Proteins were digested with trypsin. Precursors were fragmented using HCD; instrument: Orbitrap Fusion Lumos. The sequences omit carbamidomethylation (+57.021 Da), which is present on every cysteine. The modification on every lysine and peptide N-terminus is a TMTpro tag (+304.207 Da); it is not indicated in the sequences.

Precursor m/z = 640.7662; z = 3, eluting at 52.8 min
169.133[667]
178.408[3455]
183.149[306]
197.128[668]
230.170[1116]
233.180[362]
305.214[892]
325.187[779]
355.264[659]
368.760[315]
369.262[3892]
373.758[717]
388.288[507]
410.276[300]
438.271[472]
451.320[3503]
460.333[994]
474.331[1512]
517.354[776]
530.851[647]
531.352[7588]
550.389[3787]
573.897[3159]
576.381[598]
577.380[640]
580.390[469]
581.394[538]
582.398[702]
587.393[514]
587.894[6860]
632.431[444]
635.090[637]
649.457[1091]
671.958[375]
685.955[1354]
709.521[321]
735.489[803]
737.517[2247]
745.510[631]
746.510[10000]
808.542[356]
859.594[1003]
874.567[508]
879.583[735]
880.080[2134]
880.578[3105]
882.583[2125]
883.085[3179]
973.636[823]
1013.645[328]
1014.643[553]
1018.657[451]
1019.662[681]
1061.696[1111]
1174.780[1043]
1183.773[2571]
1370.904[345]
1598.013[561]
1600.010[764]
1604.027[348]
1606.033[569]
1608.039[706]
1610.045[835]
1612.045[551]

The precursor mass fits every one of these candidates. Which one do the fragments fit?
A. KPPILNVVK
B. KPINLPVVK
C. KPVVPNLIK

KPINLPVVK (B). The b and y ions that match come to 9 for A, 18 for B and 5 for C.

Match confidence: 0.99
Peak identities: 169.133 is int PV-CO | 197.128 is int PV | 305.214 is cleaved tag | 325.187 is int PIN | 369.262 is b1++ | 373.758 is y4++ | 438.271 is int PINL | 451.320 is y1 | 474.331 is b3++ | 531.352 is b4++ | 550.389 is y2 | 587.894 is b5++ | 632.431 is y3-NH3 | 635.090 is parent-NH3+++ | 649.457 is y3 | 685.955 is b7++ | 709.521 is a1 | 735.489 is b8++ | 737.517 is b1 | 746.510 is y4 | 859.594 is y5 | 973.636 is y6 | 1061.696 is b4 | 1174.780 is b5 | 1183.773 is y8 | 1370.904 is b7